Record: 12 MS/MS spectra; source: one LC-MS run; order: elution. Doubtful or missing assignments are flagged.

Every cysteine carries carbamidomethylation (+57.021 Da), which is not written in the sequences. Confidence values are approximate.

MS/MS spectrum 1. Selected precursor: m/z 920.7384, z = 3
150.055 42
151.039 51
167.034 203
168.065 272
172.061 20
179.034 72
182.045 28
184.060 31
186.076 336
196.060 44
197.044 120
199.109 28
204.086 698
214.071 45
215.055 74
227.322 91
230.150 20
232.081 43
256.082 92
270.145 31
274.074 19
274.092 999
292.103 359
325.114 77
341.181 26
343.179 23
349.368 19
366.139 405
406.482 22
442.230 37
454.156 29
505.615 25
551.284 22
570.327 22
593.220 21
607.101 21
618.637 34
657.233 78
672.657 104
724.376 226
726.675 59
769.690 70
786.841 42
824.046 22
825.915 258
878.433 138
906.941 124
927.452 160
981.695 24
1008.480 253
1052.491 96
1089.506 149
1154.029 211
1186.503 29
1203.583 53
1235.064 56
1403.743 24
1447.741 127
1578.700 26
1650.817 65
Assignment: TPAATKPEMTTTAK, carrying O-linked sugar of composition HexNAc2Hex2NeuAc2 (+1312.455 Da) at an undetermined site
Est. probability: 90%
Ions assigned: HexNAc-2H2O 168.065, HexNAc-H2O 186.076, b2 199.109, HexNAc 204.086, int TK 230.150, b3 270.145, NeuAc-H2O 274.092, NeuAc 292.103, b4 341.181, HexHexNAc 366.139, b5 442.230, b6 570.327, HexHexNAcNeuAc 657.233, Y0++ 724.376, Y1++ 825.915, y8 878.433, b9 927.452, Y0 1447.741, Y1 1650.817

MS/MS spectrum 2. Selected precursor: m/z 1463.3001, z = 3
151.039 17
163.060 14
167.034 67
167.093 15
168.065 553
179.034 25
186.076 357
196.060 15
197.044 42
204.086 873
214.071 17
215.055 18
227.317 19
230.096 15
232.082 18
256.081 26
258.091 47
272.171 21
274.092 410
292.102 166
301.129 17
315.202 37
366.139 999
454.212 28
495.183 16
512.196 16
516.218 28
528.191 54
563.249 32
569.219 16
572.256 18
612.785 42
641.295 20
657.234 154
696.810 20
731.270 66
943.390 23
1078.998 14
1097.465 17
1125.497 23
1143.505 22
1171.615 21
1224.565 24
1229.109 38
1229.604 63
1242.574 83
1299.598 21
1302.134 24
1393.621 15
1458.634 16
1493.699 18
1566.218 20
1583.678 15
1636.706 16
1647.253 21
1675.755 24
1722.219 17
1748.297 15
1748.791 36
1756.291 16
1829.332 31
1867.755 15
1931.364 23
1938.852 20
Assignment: unknown

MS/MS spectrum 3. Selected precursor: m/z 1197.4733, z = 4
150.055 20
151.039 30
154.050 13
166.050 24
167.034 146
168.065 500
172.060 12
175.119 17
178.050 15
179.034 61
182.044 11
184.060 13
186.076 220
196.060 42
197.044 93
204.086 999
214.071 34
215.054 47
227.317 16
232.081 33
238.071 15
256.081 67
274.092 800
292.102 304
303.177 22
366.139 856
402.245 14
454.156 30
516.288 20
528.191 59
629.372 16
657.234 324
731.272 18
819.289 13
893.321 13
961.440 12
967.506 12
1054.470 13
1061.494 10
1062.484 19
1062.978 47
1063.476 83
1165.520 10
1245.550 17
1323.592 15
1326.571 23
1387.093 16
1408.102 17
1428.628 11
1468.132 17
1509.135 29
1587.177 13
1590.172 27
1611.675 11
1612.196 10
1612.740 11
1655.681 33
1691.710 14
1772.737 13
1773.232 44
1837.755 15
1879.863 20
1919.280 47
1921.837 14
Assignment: no confident match

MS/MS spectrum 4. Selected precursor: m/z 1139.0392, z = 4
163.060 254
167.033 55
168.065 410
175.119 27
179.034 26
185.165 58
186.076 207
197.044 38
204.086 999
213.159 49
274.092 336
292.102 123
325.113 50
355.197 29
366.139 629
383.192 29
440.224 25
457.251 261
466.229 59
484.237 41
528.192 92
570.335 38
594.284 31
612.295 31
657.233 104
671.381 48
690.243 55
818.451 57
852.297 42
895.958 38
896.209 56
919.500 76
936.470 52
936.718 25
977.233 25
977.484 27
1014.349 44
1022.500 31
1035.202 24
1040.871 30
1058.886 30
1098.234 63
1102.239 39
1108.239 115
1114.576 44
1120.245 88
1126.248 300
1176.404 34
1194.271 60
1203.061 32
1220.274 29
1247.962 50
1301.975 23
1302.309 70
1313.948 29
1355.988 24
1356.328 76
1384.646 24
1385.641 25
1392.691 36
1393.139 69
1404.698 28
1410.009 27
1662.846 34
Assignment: unidentified

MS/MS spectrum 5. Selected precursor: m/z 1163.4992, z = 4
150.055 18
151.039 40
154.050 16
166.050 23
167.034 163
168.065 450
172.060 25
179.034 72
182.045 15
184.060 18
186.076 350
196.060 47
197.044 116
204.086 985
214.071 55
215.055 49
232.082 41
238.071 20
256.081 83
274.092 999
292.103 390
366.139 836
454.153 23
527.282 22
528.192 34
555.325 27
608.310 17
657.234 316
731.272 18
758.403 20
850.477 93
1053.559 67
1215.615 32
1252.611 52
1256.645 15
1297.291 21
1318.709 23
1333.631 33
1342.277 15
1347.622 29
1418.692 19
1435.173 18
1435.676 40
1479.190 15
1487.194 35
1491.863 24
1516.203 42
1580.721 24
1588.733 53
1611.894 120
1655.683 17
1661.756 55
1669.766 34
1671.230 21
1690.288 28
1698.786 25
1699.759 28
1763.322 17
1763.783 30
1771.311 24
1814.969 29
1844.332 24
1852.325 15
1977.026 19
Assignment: no peptide assigned

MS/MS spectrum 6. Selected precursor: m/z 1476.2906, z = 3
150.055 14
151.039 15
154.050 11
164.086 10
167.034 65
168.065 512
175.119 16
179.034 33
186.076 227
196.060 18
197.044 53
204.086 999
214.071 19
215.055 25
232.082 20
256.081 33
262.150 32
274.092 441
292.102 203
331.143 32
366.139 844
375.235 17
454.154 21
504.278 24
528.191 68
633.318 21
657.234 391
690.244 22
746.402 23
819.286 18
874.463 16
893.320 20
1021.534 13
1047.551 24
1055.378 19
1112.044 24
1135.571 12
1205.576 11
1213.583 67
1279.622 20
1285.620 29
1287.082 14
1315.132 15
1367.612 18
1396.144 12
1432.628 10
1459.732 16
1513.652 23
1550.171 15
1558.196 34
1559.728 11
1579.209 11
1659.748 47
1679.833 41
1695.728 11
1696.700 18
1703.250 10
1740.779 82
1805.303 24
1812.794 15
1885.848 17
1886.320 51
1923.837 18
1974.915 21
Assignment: unknown

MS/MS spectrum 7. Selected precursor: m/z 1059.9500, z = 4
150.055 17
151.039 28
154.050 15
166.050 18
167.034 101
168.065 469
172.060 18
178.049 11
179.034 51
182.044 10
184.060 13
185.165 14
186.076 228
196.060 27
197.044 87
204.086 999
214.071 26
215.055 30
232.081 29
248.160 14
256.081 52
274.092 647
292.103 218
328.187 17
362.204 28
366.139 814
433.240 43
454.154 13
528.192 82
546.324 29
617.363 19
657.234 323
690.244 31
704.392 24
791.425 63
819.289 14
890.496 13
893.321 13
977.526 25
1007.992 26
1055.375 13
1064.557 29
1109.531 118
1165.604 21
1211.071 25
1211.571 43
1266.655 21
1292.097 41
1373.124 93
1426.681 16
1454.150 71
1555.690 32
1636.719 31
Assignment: VIDFNCTTSSVSSALANTK, glycosylated (about 2222 Da of glycan, composition uncertain)
Est. probability: 90%
Ions assigned: HexNAc-2H2O 168.065, a2 185.165, HexNAc-H2O 186.076, HexNAc 204.086, y2 248.160, NeuAc-H2O 274.092, NeuAc 292.103, b3 328.187, y3 362.204, HexHexNAc 366.139, y4 433.240, Hex2HexNAc 528.192, y5 546.324, y6 617.363, HexHexNAcNeuAc 657.234, y7 704.392, y8 791.425, y9 890.496, y10 977.526, Y0++ 1007.992, y11 1064.557, Y1++ 1109.531, y12 1165.604, Y2++ 1211.071, Y2++ iso1 1211.571, y13 1266.655, Y3++ 1292.097, Y4++ 1373.124, y14 1426.681, Y5++ 1454.150

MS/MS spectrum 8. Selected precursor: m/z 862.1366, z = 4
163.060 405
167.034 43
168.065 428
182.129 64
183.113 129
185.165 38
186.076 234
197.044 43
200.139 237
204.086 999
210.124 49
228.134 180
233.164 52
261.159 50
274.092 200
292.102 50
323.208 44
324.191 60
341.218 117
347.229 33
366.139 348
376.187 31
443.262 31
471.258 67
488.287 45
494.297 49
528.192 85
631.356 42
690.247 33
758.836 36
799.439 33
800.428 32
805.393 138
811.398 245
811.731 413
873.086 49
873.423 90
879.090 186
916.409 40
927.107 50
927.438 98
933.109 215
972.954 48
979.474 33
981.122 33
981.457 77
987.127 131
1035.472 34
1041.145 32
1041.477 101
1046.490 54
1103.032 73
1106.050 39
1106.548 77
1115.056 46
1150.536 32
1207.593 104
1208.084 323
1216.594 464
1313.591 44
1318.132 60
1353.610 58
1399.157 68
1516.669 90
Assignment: QVLFLDTVYGNCSTHFTVK carrying about 1216 Da of N-glycan of unsettled composition
Est. probability: 90%
Ions assigned: HexNAc-2H2O 168.065, HexNAc-H2O 186.076, a2 200.139, HexNAc 204.086, b2-H2O 210.124, b2 228.134, int LF-CO 233.164, int LF 261.159, b3-H2O 323.208, b3-NH3 324.191, b3 341.218, y3 347.229, HexHexNAc 366.139, int FLD 376.187, b4-NH3 471.258, b4 488.287, y4 494.297, Hex2HexNAc 528.192, y5 631.356, b7-H2O 799.439, Y1+++ 811.398, Y1+++ iso1 811.731, Y2+++ 879.090, Y3+++ 933.109, y8 979.474, Y4+++ 987.127, Y5+++ 1041.145, Y5+++ iso1 1041.477, Y0++ 1115.056, y10 1150.536, Y1++ 1216.594, y11 1313.591, Y2++ 1318.132, Y3++ 1399.157

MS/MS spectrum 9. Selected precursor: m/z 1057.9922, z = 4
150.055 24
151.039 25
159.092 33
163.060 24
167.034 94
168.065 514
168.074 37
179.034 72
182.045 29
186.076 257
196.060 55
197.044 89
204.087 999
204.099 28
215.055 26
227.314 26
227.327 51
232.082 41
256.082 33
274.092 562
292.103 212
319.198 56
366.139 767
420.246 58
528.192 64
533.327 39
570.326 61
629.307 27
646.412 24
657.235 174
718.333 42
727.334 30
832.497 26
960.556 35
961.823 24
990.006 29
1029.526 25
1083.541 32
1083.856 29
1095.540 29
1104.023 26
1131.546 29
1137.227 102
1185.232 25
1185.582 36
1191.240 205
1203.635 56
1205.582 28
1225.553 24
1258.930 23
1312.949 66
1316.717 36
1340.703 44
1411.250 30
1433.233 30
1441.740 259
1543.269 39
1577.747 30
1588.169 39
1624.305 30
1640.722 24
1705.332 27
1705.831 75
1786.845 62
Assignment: MVSHHN(HexNAc3Hex4NeuAc1)LTTGATLINEQWLLTTAK via the M+1 peak
Est. probability: 90%
Molecular formula: C177H287N37O79S | Monoisotopic mass: 4226.9299 Da | Residues whose order the peaks leave open: M1-L13, N15-E16, T22-K24
Ions assigned: imm. W 159.092, HexNAc-2H2O 168.065, HexNAc-H2O 186.076, HexNAc 204.087, NeuAc-H2O 274.092, NeuAc 292.103, y3 319.198, HexHexNAc 366.139, y4 420.246, Hex2HexNAc 528.192, y5 533.327, y6 646.412, HexHexNAcNeuAc 657.235, y7 832.497, y8 960.556, b11-H2O 1131.546, Y4+++ 1137.227, Y5+++ 1191.240, y10 1203.635, y11 1316.717, Y1++ 1441.740, Y2++ 1543.269, Y3++ 1624.305, Y4++ 1705.332, Y4++ iso1 1705.831

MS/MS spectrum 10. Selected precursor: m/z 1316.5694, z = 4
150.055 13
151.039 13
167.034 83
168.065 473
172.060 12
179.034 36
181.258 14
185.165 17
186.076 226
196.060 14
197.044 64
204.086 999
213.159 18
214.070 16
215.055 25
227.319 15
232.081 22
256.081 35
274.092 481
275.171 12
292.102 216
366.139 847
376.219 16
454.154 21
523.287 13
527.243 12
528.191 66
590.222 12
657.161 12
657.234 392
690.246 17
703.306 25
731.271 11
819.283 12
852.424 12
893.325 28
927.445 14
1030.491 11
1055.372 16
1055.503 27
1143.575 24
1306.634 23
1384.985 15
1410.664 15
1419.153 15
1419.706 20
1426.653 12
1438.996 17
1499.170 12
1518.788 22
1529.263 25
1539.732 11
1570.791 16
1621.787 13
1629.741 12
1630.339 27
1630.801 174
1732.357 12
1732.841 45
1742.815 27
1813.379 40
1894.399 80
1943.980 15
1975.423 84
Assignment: IVLDPSGSM(ox)NIYLVLDGSDSIGASN(HexNAc4Hex5NeuAc2)FTGAK via the M+1 peak
Est. probability: 90%
Molecular formula: C217H349N39O108S | Monoisotopic mass: 5261.2737 Da | Residues whose order the peaks leave open: I1-V2, L3-N10, D16-I21, G22-N25, G28-K30
Ions assigned: HexNAc-2H2O 168.065, a2 185.165, HexNAc-H2O 186.076, HexNAc 204.086, b2 213.159, NeuAc-H2O 274.092, y3 275.171, NeuAc 292.102, HexHexNAc 366.139, y4 376.219, y5 523.287, Hex2HexNAc 528.191, int PSGSM(ox)N 590.222, HexHexNAcNeuAc 657.234, y9 852.424, b10 1030.491, b11 1143.575, b12 1306.634, b13 1419.706, y15 1426.653, b14 1518.788, Y0++ 1529.263, y16 1539.732, y17-NH3 1621.787, Y1++ 1630.801, Y2++ 1732.357, Y3++ 1813.379, Y4++ 1894.399, Y5++ 1975.423

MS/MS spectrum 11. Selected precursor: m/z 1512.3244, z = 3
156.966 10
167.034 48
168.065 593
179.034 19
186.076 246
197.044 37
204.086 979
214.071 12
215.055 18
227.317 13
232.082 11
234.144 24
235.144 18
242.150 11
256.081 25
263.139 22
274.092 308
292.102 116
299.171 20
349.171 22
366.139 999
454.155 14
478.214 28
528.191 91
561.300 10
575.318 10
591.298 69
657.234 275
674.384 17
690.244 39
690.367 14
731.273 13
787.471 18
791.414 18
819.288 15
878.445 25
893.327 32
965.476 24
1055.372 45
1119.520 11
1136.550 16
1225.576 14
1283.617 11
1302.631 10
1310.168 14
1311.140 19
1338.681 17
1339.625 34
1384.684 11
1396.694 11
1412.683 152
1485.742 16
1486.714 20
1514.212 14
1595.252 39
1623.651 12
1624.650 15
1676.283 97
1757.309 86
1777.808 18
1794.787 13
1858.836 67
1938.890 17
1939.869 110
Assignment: VYLQGLIDCYLFGN(HexNAc4Hex5NeuAc1)SSTVLEDSK
Est. probability: 90%
Molecular formula: C190H300N32O92S | Monoisotopic mass: 4533.9501 Da | Residues whose order the peaks leave open: V1-Y2, L3-G5, D8-Y10, G13-N14, S22-K23
Ions assigned: HexNAc-2H2O 168.065, HexNAc-H2O 186.076, HexNAc 204.086, y2 234.144, a2 235.144, int LQ 242.150, b2 263.139, NeuAc-H2O 274.092, NeuAc 292.102, int LQG 299.171, y3 349.171, HexHexNAc 366.139, y4 478.214, Hex2HexNAc 528.191, b5 561.300, y5 591.298, HexHexNAcNeuAc 657.234, b6 674.384, y6 690.367, b7 787.471, y7 791.414, y8 878.445, y9 965.476, y11-NH3 1119.520, y11 1136.550, y12 1283.617, Y0++ 1311.140, b11 1338.681, y13 1396.694, Y1++ 1412.683, b12 1485.742, Y2++ 1514.212, Y3++ 1595.252, Y4++ 1676.283, Y5++ 1757.309

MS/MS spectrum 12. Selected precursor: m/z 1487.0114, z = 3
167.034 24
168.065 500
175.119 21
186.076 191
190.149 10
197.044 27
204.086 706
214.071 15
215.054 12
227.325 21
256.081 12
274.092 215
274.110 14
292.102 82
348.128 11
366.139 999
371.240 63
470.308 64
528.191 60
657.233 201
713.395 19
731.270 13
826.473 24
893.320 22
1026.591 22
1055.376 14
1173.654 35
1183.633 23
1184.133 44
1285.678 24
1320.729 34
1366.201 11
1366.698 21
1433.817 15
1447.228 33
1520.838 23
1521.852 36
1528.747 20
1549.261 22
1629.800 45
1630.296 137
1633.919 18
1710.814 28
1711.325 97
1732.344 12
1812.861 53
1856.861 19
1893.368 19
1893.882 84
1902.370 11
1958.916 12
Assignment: VSNQTLSLFFTVLQDVPVR carrying about 2296 Da of N-glycan of unsettled composition
Est. probability: 90%
Ions assigned: HexNAc-2H2O 168.065, y1 175.119, HexNAc-H2O 186.076, HexNAc 204.086, HexHexNAc 366.139, y3 371.240, y4 470.308, Hex2HexNAc 528.191, y6 713.395, y7 826.473, y9 1026.591, y10 1173.654, Y1++ 1183.633, Y1++ iso1 1184.133, y11 1320.729, Y3++ 1366.201, Y3++ iso1 1366.698, y12 1433.817, Y4++ 1447.228, y13 1520.838, y13 iso1 1521.852, y14 1633.919

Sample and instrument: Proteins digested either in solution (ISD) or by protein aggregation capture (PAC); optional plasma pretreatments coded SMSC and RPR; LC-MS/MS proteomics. Sample details: material: plasma. Digestion enzyme: trypsin. Spectra were acquired by HCD fragmentation.